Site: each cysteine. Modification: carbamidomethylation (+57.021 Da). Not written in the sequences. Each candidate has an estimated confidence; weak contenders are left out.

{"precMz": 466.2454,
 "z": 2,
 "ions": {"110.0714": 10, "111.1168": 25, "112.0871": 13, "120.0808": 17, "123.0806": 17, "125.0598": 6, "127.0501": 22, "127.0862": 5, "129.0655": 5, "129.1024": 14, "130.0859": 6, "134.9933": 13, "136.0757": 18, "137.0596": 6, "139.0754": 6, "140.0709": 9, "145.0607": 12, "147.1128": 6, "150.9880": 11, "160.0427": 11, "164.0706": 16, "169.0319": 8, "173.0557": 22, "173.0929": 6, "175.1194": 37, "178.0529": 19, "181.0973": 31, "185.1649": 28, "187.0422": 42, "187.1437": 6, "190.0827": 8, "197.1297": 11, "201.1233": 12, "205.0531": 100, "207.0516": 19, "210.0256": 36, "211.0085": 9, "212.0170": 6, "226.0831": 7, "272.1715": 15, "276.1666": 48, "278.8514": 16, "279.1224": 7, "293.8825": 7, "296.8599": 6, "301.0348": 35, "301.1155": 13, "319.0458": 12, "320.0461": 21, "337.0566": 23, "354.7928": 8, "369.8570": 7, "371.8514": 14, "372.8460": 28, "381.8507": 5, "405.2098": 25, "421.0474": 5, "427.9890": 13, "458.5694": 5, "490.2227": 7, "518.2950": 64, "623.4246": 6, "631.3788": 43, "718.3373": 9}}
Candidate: GDQLLETR
Match probability: 99%
Molecular formula: C38H66N12O15 | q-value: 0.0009 | Order not shown by the fragments: G1-D2
Fragment matches:
- 112.0871: R-NH3 immonium
- 145.0607: a2
- 173.0557: b2
- 175.1194: y1
- 276.1666: y2
- 301.1155: b3
- 405.2098: y3
- 518.2950: y4
- 631.3788: y5

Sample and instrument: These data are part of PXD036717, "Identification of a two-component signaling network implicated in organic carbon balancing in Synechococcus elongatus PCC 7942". Sample from Synechococcus elongatus PCC 7942 = FACHB-805. Experimental condition: strain: PCC 7942; material: cells; genotype: sucrose export strain (CscB-SPS); extract: streptavidin-enriched biotinylated proteins; comparison: ManS-APEX2 bait versus parent strain without fusion. The protease here was trypsin. Instrument | Q Exactive. The peak lists were processed by MaxQuant, which moves fragments of known charge to their 1+ m/z.